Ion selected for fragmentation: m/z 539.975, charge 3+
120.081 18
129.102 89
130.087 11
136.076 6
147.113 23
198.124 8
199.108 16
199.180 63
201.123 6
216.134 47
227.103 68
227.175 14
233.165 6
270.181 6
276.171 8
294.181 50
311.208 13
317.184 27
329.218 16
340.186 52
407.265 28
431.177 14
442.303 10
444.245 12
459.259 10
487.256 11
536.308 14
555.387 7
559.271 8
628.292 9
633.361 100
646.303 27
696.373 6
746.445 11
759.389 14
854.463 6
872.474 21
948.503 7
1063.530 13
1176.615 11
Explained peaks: 147.113 y1 +K | 294.181 y2 +F | 407.265 y3 +I | 536.308 y4 +E | 633.361 y5 +P | 317.184 y5++ | 746.445 y6 +I | 948.503 y8 +SD | 1063.530 y9 +D | 1176.615 y10 +L | 696.373 y12++ +SK | 227.175 b2 +II | 442.303 b4 +SK | 555.387 b5 +L | 872.474 b8 +DSD | 129.102 y1-H2O | 130.087 y1-NH3 | 276.171 y2-H2O | 854.463 b8-H2O | 199.180 a2 | 198.124 int SK-H2O | 199.108 int PE-CO | 201.123 int IS | 216.134 int SK | 227.103 int PE | 311.208 int ISK-H2O | 329.218 int ISK | 340.186 int IPE | 431.177 int LDSD | 444.245 int SKLD | 487.256 int PEIF | 120.081 immonium F
Likeliest peptide: IISKLDSDIPEIFK
Certainty: almost certain, 99%
Matched intensity: 90%
Precursor neutral mass: 1616.903 Da

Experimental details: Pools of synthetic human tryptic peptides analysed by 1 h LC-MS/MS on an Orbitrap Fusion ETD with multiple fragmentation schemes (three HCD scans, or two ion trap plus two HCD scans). Experimental condition: run type: standard. Method used for fragmentation: HCD. Source: synthetic peptides.